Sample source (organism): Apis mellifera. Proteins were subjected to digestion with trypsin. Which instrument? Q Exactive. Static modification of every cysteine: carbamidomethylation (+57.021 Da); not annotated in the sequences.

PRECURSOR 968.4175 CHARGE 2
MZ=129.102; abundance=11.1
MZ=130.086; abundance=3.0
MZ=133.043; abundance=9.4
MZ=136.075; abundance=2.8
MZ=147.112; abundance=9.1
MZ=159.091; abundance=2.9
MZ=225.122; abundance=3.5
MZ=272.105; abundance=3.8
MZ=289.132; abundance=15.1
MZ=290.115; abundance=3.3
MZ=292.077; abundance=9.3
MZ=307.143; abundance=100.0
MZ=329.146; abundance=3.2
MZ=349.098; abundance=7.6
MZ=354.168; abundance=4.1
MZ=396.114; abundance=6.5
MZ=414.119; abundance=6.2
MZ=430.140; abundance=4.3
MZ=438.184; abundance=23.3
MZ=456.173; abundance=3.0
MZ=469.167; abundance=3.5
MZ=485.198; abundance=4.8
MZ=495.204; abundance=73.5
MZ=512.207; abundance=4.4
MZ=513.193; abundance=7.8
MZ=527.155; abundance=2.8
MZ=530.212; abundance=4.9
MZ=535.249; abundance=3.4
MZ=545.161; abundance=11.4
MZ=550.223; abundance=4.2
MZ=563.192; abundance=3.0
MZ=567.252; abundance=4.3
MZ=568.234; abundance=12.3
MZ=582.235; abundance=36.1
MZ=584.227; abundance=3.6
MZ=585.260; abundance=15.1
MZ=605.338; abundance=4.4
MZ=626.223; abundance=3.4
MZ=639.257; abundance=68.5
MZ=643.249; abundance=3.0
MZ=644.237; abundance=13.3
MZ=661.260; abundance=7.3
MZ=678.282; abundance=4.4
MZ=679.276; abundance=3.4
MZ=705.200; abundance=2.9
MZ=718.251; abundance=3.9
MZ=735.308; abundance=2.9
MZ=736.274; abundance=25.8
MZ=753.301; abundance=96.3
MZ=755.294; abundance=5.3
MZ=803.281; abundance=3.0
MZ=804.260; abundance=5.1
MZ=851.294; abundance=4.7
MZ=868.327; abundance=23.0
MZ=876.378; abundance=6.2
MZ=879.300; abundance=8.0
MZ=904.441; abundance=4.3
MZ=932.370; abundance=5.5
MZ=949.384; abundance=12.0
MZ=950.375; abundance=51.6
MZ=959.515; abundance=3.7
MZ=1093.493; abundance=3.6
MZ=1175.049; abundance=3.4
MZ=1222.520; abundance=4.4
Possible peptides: {"[Gln->pyro-Glu]-QLELSCETQDDVDSWK": 0.90}
Modified residues: cyclisation to pyroglutamate on the N-terminus; Calculated monoisotopic mass: 1934.8204 Da; Error: +0.0 ppm; Matched intensity: 7%; Taxon: Apis mellifera; Precursor neutral mass: 1934.820 Da; Stretches of unproven order: Q1-L2, S5-C6, T8-V12, D13-W15
Marked peaks:
MZ=129.102; abundance=11.1; annotation=y1-H2O
MZ=130.086; abundance=3.0; annotation=y1-NH3
MZ=133.043; abundance=9.4; annotation=imm(C(cam))
MZ=136.075; abundance=2.8; annotation=none
MZ=147.112; abundance=9.1; annotation=y1
MZ=159.091; abundance=2.9; annotation=imm(W)
MZ=225.122; abundance=3.5; annotation=b2
MZ=272.105; abundance=3.8; annotation=none
MZ=289.132; abundance=15.1; annotation=none
MZ=290.115; abundance=3.3; annotation=none
MZ=292.077; abundance=9.3; annotation=none
MZ=307.143; abundance=100.0; annotation=none
MZ=329.146; abundance=3.2; annotation=none
MZ=349.098; abundance=7.6; annotation=none
MZ=354.168; abundance=4.1; annotation=b3
MZ=396.114; abundance=6.5; annotation=none
MZ=414.119; abundance=6.2; annotation=none
MZ=430.140; abundance=4.3; annotation=none
MZ=438.184; abundance=23.3; annotation=none
MZ=456.173; abundance=3.0; annotation=none
MZ=469.167; abundance=3.5; annotation=none
MZ=485.198; abundance=4.8; annotation=none
MZ=495.204; abundance=73.5; annotation=none
MZ=512.207; abundance=4.4; annotation=none
MZ=513.193; abundance=7.8; annotation=none
MZ=527.155; abundance=2.8; annotation=none
MZ=530.212; abundance=4.9; annotation=none
MZ=535.249; abundance=3.4; annotation=y4
MZ=545.161; abundance=11.4; annotation=none
MZ=550.223; abundance=4.2; annotation=none
MZ=563.192; abundance=3.0; annotation=none
MZ=567.252; abundance=4.3; annotation=none
MZ=568.234; abundance=12.3; annotation=none
MZ=582.235; abundance=36.1; annotation=none
MZ=584.227; abundance=3.6; annotation=none
MZ=585.260; abundance=15.1; annotation=none
MZ=605.338; abundance=4.4; annotation=none
MZ=626.223; abundance=3.4; annotation=none
MZ=639.257; abundance=68.5; annotation=none
MZ=643.249; abundance=3.0; annotation=none
MZ=644.237; abundance=13.3; annotation=none
MZ=661.260; abundance=7.3; annotation=none
MZ=678.282; abundance=4.4; annotation=none
MZ=679.276; abundance=3.4; annotation=none
MZ=705.200; abundance=2.9; annotation=none
MZ=718.251; abundance=3.9; annotation=none
MZ=735.308; abundance=2.9; annotation=y12++
MZ=736.274; abundance=25.8; annotation=none
MZ=753.301; abundance=96.3; annotation=none
MZ=755.294; abundance=5.3; annotation=none
MZ=803.281; abundance=3.0; annotation=none
MZ=804.260; abundance=5.1; annotation=none
MZ=851.294; abundance=4.7; annotation=none
MZ=868.327; abundance=23.0; annotation=none
MZ=876.378; abundance=6.2; annotation=none
MZ=879.300; abundance=8.0; annotation=none
MZ=904.441; abundance=4.3; annotation=none
MZ=932.370; abundance=5.5; annotation=none
MZ=949.384; abundance=12.0; annotation=none
MZ=950.375; abundance=51.6; annotation=none
MZ=959.515; abundance=3.7; annotation=none
MZ=1093.493; abundance=3.6; annotation=y9
MZ=1175.049; abundance=3.4; annotation=none
MZ=1222.520; abundance=4.4; annotation=y10